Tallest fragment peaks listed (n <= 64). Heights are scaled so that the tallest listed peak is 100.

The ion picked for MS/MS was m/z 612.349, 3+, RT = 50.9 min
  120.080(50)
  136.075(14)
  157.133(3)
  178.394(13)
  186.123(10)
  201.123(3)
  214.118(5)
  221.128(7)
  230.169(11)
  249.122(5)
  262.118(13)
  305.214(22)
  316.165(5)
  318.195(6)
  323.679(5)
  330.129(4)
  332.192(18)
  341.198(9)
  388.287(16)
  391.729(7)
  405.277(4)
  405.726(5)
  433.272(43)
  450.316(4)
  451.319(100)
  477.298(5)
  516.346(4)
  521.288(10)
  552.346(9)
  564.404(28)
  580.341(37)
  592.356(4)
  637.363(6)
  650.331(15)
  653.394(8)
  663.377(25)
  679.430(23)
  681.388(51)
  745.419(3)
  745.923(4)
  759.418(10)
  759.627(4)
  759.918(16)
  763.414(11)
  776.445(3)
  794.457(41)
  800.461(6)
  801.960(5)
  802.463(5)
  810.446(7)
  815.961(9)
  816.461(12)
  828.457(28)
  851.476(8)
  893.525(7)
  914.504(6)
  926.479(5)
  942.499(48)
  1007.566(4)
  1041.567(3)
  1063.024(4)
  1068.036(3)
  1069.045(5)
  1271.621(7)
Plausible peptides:
* (+304.21)-QFTFNVDDIK(+304.21) (90%)
Chemical formula: C72[13C]14H133N15[15N]4O24 | Monoisotopic mass: 1834.0122 Da | Share of listed intensity explained: 69% | Backbone bonds with an ion: 9 of 9 | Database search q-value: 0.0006 | Organism: Saccharomyces cerevisiae | Neutral mass: 1834.025 Da | Order taken from the database: none
Assignments: 120.080 -> immonium F, 186.123 -> int(NV-CO), 214.118 -> int(NV), 221.128 -> int(FT-CO), 249.122 -> int(FT), 262.118 -> int(FN), 305.214 -> cleaved tag, 330.129 -> int(VDD), 405.277 -> a1, 433.272 -> b1, 451.319 -> y1, 552.346 -> a2, 564.404 -> y2, 580.341 -> b2, 653.394 -> a3, 663.377 -> b3-H2O, 679.430 -> y3, 681.388 -> b3, 776.445 -> y4-H2O, 794.457 -> y4, 800.461 -> a4, 810.446 -> b4-H2O, 828.457 -> b4, 893.525 -> y5, 914.504 -> a5, 942.499 -> b5, 1007.566 -> y6, 1041.567 -> b6, 1271.621 -> b8

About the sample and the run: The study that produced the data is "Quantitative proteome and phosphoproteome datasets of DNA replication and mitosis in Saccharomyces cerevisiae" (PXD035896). Taxonomy: Saccharomyces cerevisiae. Digested with trypsin. The fragments were produced by HCD.